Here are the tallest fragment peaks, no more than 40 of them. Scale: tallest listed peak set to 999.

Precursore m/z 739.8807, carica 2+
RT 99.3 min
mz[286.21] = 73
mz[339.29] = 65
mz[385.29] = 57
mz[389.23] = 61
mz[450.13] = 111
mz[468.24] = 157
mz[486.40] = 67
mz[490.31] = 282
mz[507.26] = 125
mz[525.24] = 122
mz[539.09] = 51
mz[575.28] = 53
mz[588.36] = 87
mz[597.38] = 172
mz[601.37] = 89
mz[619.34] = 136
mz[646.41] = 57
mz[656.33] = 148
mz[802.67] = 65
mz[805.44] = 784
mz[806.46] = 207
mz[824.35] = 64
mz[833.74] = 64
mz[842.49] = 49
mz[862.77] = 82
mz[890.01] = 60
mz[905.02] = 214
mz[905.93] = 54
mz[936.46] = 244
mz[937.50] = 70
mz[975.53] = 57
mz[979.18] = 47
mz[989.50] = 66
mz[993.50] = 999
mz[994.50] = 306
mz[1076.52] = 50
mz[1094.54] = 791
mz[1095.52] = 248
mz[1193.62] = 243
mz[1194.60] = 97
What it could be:
1) EGVVTGMSVETTLR [99%]
PTMs: none
Elemental formula: C61H107N17O23S
Calculated mass: 1477.7446 Da
Cleavages seen: 8 of 13
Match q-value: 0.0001
From protein: Gamma-glutamylcyclotransferase (Bd1350, Q6MNB0)
Neutral mass: 1477.747 Da
Residues whose order the peaks leave open: E1-V3, S8-V9, T12-R14
Annotated peaks: 286.21 -> b(3), 385.29 -> b(4), 389.23 -> y(3), 468.24 -> b(5)-H2O, 486.40 -> b(5), 490.31 -> y(4), 525.24 -> b(6)-H2O, 588.36 -> y(11)-H2O++, 597.38 -> y(11)++, 601.37 -> y(5)-H2O, 619.34 -> y(5), 646.41 -> a(7), 656.33 -> b(7)-H2O, 805.44 -> y(7), 806.46 -> y(7) isotope, 842.49 -> b(9)-H2O, 936.46 -> y(8), 937.50 -> y(8) isotope, 975.53 -> y(9)-H2O, 989.50 -> b(10), 993.50 -> y(9), 994.50 -> y(9) isotope, 1076.52 -> y(10)-H2O, 1094.54 -> y(10), 1095.52 -> y(10) isotope, 1193.62 -> y(11), 1194.60 -> y(11) isotope

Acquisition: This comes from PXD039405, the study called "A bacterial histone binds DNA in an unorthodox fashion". Recorded for this sample: organism: Bdellovibrio bacteriovorus; material: cells; extract: sucrose gradient top fraction (soluble cytosolic proteins); method: LTQ Orbitrap Velos, CID, 120 min stepped gradient. Protease used: trypsin. Which fragmentation method? CID. Low-resolution MS/MS; allow 0.5 m/z on fragment masses.